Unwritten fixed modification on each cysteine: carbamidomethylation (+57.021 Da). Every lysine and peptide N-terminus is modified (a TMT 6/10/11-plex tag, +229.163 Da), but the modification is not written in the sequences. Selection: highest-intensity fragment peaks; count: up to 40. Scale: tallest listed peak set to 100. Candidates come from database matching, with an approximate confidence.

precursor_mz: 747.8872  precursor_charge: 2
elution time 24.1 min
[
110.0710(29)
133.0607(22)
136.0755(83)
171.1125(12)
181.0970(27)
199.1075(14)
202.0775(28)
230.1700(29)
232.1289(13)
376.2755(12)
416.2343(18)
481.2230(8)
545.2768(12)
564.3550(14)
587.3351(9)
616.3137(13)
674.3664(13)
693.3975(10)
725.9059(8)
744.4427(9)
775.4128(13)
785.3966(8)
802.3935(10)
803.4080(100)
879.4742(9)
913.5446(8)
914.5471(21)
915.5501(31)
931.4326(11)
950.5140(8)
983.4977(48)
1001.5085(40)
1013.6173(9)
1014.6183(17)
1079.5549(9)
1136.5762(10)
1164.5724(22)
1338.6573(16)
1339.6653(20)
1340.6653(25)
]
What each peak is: 376.28 -> y1 +K, 564.36 -> y3 +ST, 693.40 -> y4 +E, 879.47 -> y5 +W, 950.51 -> y6 +A, 1079.55 -> y7 +E, 416.23 -> b2 +AD, 545.28 -> b3 +E, 616.31 -> b4 +A, 802.39 -> b5 +W, 931.43 -> b6 +E, 230.17 -> intact tag
Top hit: ADEAWESTK (prob. 0.90)
PTMs: only the fixed ones
Chemical formula: C60[13C]8H105N13[15N]2O22
Source protein: Uncharacterized protein (EU348_11585, A0A411DN42)
Precursor neutral mass: 1493.760 Da
Order taken from the database: A1-D2, S7-T8

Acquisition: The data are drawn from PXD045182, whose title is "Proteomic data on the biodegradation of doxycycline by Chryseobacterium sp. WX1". Sample species: Chryseobacterium sp. P567. Digest: trypsin. The spectra come from Orbitrap Exploris 480, and fragmentation was by HCD.